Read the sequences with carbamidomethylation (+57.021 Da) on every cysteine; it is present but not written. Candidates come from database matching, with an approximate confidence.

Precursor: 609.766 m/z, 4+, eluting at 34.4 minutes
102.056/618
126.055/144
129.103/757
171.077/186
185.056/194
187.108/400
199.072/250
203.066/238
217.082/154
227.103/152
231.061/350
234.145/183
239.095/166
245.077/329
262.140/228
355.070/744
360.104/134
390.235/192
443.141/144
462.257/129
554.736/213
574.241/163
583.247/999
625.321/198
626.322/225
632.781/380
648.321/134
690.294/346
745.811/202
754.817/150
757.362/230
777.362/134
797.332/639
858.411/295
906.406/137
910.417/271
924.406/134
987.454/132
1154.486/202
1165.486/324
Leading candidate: ESEDKPEIEDVGSDEEEEKKD [near certain]
Mods: none
Intensity explained: 65%
Protein: Heat shock protein HSP 90-alpha (HSP90AA1, P07900)
Residues: 251-271
Stretches of unproven order: E1-S2, E3-K5, P6-I8, S13-D14, K20-D21
Peak assignments: 262.140: y2, 390.235: y3, 648.321: y5, 777.362: y6, 906.406: y7, 554.736: y9++, 1165.486: y10, 583.247: y10++, 632.781: y11++, 690.294: y12++, 754.817: y13++, 924.406: y16++, 217.082: b2, 187.108: y3-NH3++, 574.241: y10-H2O++, 745.811: y13-H2O++, 199.072: b2-H2O, 443.141: b4-H2O, 797.332: b7-H2O, 910.417: b8-H2O, 1154.486: b10-H2O, 102.056: a1, 185.056: int. SD-H2O, 203.066: int. SD, 227.103: int. PE, 245.077: int. ED

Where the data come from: The sample comes from Homo sapiens. Conditions of this sample: material: bladder tissue; method: LC-MS/MS, Q Exactive HF. The method of fragmentation was HCD.